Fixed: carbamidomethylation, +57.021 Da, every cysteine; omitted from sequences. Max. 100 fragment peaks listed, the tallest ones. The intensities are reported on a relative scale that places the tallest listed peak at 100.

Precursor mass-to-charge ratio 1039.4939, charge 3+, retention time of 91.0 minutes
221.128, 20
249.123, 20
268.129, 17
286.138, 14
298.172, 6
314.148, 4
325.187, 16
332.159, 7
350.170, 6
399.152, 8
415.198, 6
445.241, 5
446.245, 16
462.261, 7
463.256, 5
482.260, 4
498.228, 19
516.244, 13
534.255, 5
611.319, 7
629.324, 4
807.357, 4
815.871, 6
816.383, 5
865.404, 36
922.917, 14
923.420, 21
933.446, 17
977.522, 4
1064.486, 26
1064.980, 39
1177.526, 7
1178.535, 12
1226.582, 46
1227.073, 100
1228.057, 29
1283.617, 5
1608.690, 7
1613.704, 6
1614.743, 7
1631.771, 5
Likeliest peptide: TFTTTLPNIPADDVPLGADEDENVEMRR (0.90)
Calculated monoisotopic mass: 3115.4768 Da | Protein: Serine--tRNA ligase (serS, Q8DSB7) | Residues: 99-126 | Order not shown by the fragments: T1-F2, T4-L6, P7-I9, P10-D12, P15-D19, E20-D21, E22-E25, M26-R28
Fragment assignments:
y3 +MRR 462.261
y7 933.446
y9 +ED 1177.526
y14²⁺ 815.871
y15²⁺ +V 865.404
y16²⁺ +D 922.917
y19²⁺ +PAD 1064.486
y22²⁺ +PNI 1226.582
b2 +TF 249.123
b3 +T 350.170
y3-NH3 445.241
y14-NH3 1613.704
y14-NH3²⁺ 807.357
b3-H2O 332.159
b5-H2O 534.255
a2 221.128
internal LPN 325.187
internal PADD 399.152
y16²⁺ iso1 923.420
y19²⁺ iso1 1064.980
y22²⁺ iso1 1227.073

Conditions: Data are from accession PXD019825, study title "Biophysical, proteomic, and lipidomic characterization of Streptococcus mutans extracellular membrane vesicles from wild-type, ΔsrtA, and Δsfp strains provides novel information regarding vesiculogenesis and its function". Species: Streptococcus mutans serotype C. Recorded for this sample: material: cytoplasmic membrane; medium: Terleckyj defined medium; genotype: sfp deletion. The protease here was trypsin. MS instrument: Q Exactive HF.